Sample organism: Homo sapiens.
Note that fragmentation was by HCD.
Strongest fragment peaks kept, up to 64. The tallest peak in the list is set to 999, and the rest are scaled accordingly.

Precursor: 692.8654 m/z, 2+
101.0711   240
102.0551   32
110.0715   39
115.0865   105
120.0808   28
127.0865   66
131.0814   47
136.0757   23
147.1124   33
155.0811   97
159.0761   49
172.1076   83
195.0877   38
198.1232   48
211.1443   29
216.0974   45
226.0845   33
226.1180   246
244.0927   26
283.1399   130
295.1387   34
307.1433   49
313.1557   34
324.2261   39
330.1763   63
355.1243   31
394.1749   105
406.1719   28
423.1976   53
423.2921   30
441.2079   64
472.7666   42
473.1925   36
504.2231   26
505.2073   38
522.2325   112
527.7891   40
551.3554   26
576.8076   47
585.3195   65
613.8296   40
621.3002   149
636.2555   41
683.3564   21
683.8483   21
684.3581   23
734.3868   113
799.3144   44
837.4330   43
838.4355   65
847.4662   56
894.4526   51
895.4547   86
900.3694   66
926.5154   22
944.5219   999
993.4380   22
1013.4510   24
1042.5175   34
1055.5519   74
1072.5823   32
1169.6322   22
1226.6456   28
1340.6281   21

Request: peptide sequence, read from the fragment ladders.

A neutral mass of 1383.716 Da follows from the precursor at m/z 692.8654 with charge 2+.

We read the y series from the C-terminus, starting from water plus a proton (19.018):
y1 147.1124: +128.0946 = K
y2 307.1433: +160.0309 = C(+57.02)
y3 394.1749: +87.0316 = S
y4 522.2325: +128.0576 = Q
y5 621.3002: +99.0677 = V
y6 734.3868: +113.0866 = L/I
y7 847.4662: +113.0794 = L/I
y8 944.5219: +97.0557 = P
y9 1072.5823: +128.0604 = Q
y10 1169.6322: +97.0499 = P
y11 1226.6456: +57.0134 = G
Final y -> MH+: 158.08 = possibly A + S, or G + T (order not shown)

b-ion ladder, read starting at the N-terminus, from a single proton (1.007):
b2 159.0761: +158.0688 = possibly A + S, or G + T (order not shown)
b3 216.0974: +57.0213 = G
b5 441.2079: +225.1105 = possibly P + Q (order not shown)

So far the sequence reads {158.0688}GPQPLLVQSC(+57.02)K, with masses in place of the unread parts. I and L are not distinguished.

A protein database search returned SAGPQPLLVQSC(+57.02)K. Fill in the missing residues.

SA accounts for the 158.0688 gap (calc. 158.069).
Calculated mass 1383.718 Da; observed 1383.716 Da.

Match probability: 99%
Ions assigned: immonium Q 101.0711, internal GP-CO 127.0865, a2 131.0814, y1 147.1124, internal GP 155.0811, b2 159.0761, internal PQ-CO 198.1232, internal PL 211.1443, b3 216.0974, internal PQ 226.1180, internal GPQ 283.1399, b4-H2O 295.1387, y2 307.1433, internal PLL 324.2261, y3 394.1749, b5-H2O 423.1976, internal PLLV 423.2921, b5 441.2079, y8²⁺ 472.7666, y4-H2O 504.2231, y4-NH3 505.2073, y4 522.2325, y9-H2O²⁺ 527.7891, internal PLLVQ 551.3554, y10-NH3²⁺ 576.8076, y10²⁺ 585.3195, y11²⁺ 613.8296, y5 621.3002, p-NH3²⁺ 684.3581, y6 734.3868, y7 847.4662, y8-H2O 926.5154, y8 944.5219, y9-NH3 1055.5519, y9 1072.5823, y10 1169.6322, y11 1226.6456